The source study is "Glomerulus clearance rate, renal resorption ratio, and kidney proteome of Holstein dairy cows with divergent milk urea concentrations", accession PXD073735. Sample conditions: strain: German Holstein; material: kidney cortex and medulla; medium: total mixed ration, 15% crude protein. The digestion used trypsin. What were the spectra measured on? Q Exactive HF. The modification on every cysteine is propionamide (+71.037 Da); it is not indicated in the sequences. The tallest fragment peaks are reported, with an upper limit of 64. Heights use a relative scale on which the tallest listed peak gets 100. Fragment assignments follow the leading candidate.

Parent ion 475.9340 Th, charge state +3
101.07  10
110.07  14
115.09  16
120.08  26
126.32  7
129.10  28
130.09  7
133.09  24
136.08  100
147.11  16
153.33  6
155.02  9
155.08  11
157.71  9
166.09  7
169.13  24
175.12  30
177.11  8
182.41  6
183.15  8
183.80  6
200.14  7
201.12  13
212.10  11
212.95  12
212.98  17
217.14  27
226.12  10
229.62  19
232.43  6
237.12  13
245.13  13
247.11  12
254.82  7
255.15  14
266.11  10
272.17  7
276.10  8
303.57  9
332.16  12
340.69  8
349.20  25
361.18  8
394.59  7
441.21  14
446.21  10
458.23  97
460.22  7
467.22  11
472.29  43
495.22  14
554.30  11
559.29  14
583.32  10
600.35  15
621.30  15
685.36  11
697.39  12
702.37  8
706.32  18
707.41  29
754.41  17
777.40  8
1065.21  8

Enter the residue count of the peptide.
13 residues in total.

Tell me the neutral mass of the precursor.
It comes to 1424.780 Da, via (m/z − 1.00728) × 3.

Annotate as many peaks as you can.
y1+ +R: 175.12
y2+ +P: 272.17
y4+ +SL: 472.29
y5+ +Q: 600.35
y6+ +P: 697.39
y6++: 349.20
y7+ +G: 754.41
b2+ +VM(ox): 247.11
b4+ +QA: 446.21
b5+ +L: 559.29
y2-NH3+: 255.15
y5-NH3+: 583.32
y6-NH3++: 340.69
M(ox)QAL internal: 460.22
Imm-Q: 101.07

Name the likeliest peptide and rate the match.
VM(ox)QALLGPQSLPR
Est. probability: 99%